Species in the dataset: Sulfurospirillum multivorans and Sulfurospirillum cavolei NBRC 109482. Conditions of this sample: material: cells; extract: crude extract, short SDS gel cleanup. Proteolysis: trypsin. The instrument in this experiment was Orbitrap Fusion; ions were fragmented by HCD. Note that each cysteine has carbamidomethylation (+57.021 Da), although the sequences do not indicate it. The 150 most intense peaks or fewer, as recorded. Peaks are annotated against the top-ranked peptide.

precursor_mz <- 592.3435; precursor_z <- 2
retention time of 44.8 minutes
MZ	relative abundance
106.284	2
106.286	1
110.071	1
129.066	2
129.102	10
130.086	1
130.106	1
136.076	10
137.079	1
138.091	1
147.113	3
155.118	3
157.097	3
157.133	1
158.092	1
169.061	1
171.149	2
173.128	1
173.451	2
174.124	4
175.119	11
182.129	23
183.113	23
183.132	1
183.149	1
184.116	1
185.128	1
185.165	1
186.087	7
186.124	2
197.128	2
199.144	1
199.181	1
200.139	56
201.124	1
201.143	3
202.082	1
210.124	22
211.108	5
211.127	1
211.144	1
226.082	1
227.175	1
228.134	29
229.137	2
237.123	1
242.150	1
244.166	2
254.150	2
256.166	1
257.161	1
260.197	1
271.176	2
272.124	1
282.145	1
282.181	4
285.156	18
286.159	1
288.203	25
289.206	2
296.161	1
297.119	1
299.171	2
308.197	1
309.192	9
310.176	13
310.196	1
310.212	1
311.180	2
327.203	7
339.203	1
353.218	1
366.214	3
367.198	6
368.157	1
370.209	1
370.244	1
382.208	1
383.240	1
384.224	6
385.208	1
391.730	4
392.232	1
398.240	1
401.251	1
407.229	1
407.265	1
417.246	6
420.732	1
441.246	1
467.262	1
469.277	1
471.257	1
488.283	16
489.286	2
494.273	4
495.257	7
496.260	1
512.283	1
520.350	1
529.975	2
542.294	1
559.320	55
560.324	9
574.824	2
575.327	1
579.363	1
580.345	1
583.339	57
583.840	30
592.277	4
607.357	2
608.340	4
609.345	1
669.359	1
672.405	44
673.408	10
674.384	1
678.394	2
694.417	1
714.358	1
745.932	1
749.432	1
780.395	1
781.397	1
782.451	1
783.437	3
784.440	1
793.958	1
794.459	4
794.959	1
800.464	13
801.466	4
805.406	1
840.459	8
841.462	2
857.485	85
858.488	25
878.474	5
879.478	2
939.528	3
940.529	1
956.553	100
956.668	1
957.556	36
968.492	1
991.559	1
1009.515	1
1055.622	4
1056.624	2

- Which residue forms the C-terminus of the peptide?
  Arginine, symbol R.

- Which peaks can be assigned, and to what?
  129.102 -> internal VG-CO | 130.106 -> internal VG-CO isotope | 157.097 -> internal VG | 157.133 -> internal IA-CO | 158.092 -> y1-NH3 | 171.149 -> internal VV-CO | 175.119 -> y1 | 185.128 -> internal IA | 186.087 -> internal GQ | 199.144 -> internal VV | 200.139 -> a2 | 201.143 -> a2 isotope | 210.124 -> b2-H2O | 211.108 -> b2-NH3 | 211.127 -> b2-H2O isotope | 228.134 -> b2 | 229.137 -> b2 isotope | 242.150 -> internal QI | 256.166 -> internal VVG | 271.176 -> y2-NH3 | 272.124 -> internal AAE | 285.156 -> internal VGQ | 286.159 -> internal VGQ isotope | 288.203 -> y2 | 289.206 -> y2 isotope | 299.171 -> internal GQI | 309.192 -> b3-H2O | 310.176 -> b3-NH3 | 310.196 -> b3-H2O isotope | 311.180 -> b3-NH3 isotope | 327.203 -> b3 | 366.214 -> b4-H2O | 367.198 -> b4-NH3 | 370.209 -> internal GQIA | 384.224 -> b4 | 385.208 -> internal IAAE | 391.730 -> y7-H2O++ | 392.232 -> y7-H2O++ isotope | 398.240 -> internal VGQI | 417.246 -> y3 | 420.732 -> y8-NH3++ | 471.257 -> y4-NH3 | 488.283 -> y4 | 489.286 -> y4 isotope | 494.273 -> b5-H2O | 495.257 -> b5-NH3 | 496.260 -> b5-NH3 isotope | 512.283 -> b5 | 542.294 -> y5-NH3 | 559.320 -> y5 | 560.324 -> y5 isotope | 583.339 -> precursor-H2O++ | 583.840 -> precursor-H2O++ isotope | 607.357 -> b6-H2O | 608.340 -> b6-NH3 | 609.345 -> b6-NH3 isotope | 672.405 -> y6 | 673.408 -> y6 isotope | 678.394 -> b7-H2O | 749.432 -> b8-H2O | 782.451 -> y7-H2O | 783.437 -> y7-NH3 | 784.440 -> y7-NH3 isotope | 800.464 -> y7 | 801.466 -> y7 isotope | 840.459 -> y8-NH3 | 841.462 -> y8-NH3 isotope | 857.485 -> y8 | 858.488 -> y8 isotope | 878.474 -> b9-H2O | 879.478 -> b9-H2O isotope | 939.528 -> y9-NH3 | 940.529 -> y9-NH3 isotope | 956.553 -> y9 | 957.556 -> y9 isotope | 991.559 -> b10-H2O | 1055.622 -> y10 | 1056.624 -> y10 isotope

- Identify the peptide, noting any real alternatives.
  QVVGQIAAEIR
Match confidence: 99%

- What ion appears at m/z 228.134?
  Identity of m/z 228.134: b2 - the first 2 residues (QV), charge 1+.

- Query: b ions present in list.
  b2, b3, b4 and b5.